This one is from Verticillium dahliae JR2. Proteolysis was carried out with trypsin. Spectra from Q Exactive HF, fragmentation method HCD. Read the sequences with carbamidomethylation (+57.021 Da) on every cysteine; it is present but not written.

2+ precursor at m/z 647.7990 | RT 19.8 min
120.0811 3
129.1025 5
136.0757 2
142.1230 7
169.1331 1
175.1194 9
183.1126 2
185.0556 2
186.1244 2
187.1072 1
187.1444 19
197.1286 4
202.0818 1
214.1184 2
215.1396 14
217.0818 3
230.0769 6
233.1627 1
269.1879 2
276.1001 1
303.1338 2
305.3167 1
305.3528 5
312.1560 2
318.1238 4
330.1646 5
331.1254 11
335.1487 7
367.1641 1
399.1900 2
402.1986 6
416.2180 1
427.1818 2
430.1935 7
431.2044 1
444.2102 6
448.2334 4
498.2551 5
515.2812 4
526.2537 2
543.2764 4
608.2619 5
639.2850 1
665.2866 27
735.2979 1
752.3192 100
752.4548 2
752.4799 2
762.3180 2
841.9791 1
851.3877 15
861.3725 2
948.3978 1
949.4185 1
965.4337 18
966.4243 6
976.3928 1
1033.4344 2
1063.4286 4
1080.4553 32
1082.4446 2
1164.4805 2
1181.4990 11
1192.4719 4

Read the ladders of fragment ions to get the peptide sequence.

Taking the precursor at m/z 647.7990 with its charge of 2+, we get a neutral mass of 1293.583 Da.

y ladder, read from the C-terminal end, beginning with water plus a proton (19.018):
y1 175.1194: +156.1016 = R
y2 335.1487: +160.0293 = C(+57.02)
y3 448.2334: +113.0847 = L/I
y4 608.2619: +160.0285 = C(+57.02)
y5 665.2866: +57.0247 = G
y6 752.3192: +87.0326 = S
y7 851.3877: +99.0685 = V
y8 965.4337: +114.0460 = N
y9 1080.4553: +115.0216 = D
y10 1181.4990: +101.0437 = T
Final y -> MH+: 113.09 = L/I

Reading from the N-terminal end, the b series starts at a proton (1.007):
b2 215.1396: +214.1323 = possibly L/I + T (order not shown)
b3 330.1646: +115.0250 = D
b4 444.2102: +114.0456 = N
b5 543.2764: +99.0662 = V

The spectrum is assigned to ITDNVSGCICR, calculated mass 1293.581 Da. Caveat: nothing in these steps tells L from I.

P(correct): 99%
Ions assigned: y1 (175.12), int. NV-CO (186.12), int. VS (187.11), a2 (187.14), b2-H2O (197.13), int. DN-CO (202.08), int. NV (214.12), b2 (215.14), int. TD (217.08), int. DN (230.08), b3-H2O (312.16), y2-NH3 (318.12), b3 (330.16), int. TDN (331.13), y2 (335.15), b4-NH3 (427.18), int. TDNV (430.19), y3-NH3 (431.20), b4 (444.21), y3 (448.23), a5 (515.28), b5-NH3 (526.25), b5 (543.28), y4 (608.26), p-NH3 2+ (639.29), y5 (665.29), y6-NH3 (735.30), y6 (752.32), y7 (851.39), y8-NH3 (948.40), y8 (965.43), y9-NH3 (1063.43), y9 (1080.46), y10-NH3 (1164.48), y10 (1181.50)